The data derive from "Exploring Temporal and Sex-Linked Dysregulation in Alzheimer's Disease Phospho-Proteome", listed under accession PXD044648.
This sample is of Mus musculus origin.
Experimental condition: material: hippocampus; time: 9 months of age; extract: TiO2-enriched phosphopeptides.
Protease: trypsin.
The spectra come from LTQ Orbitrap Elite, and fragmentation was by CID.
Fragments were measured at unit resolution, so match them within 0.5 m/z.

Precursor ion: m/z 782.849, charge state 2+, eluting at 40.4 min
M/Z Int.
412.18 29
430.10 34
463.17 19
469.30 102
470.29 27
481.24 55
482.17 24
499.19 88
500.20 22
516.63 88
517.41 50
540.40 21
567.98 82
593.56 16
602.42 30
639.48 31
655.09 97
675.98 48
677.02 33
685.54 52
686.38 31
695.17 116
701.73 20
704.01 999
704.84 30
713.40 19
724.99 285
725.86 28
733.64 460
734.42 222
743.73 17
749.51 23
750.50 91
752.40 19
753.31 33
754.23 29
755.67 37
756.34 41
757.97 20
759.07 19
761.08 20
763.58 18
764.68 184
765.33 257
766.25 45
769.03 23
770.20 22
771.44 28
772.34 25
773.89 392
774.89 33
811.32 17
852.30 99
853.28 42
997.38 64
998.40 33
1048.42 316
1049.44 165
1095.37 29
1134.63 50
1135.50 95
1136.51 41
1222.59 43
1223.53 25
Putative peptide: GTPSSSPVSPQES(ph)PK [75%]; GTPSSSPVS(ph)PQESPK [25%]
Localization is not certain.
Source protein: Sorbin and SH3 domain-containing protein 1 (Sorbs1, Q62417)
Peaks accounted for, taking the likeliest candidate:
* 765.33 = y6
* 852.30 = y7
* 1048.42 = y9
* 1135.50 = y10
* 1222.59 = y11
* 704.01 = y13²⁺
* 430.10 = b5
* 713.40 = b8
* 412.18 = b5-H2O
* 499.19 = b6-H2O
* 1223.53 = b13-H3PO4
* 655.09 = y13-H3PO4²⁺ or y12²⁺
* 733.64 = prec-H3PO4²⁺
* 773.89 = prec-H2O²⁺
* 766.25 = y6 M+1
* 853.28 = y7 M+1
* 1049.44 = y9 M+1